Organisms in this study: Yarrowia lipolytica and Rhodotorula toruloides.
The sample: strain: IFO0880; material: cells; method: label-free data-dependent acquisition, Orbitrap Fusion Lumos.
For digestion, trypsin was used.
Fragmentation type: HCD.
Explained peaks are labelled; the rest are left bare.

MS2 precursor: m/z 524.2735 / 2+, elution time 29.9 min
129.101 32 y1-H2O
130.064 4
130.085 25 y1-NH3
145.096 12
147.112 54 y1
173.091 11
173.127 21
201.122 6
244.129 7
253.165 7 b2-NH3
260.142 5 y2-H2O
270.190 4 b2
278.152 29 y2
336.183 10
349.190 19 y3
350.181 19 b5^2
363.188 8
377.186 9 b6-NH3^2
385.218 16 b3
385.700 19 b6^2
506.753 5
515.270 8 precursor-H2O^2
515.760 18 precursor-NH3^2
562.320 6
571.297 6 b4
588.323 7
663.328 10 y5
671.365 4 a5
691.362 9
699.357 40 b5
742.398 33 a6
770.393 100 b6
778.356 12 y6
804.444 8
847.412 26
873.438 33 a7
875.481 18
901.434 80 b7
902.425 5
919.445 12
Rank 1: LRDWQAMK - very strong
Share of listed intensity explained: 77%; Observed mass: 1046.532 Da
Apparently also in the isolation window: TAALESQISK, charge 2, m/z 524.29; its peaks: 173.091 b2, 244.129 b3, 562.320 y5, 691.362 y6, 804.444 y7, 875.481 y8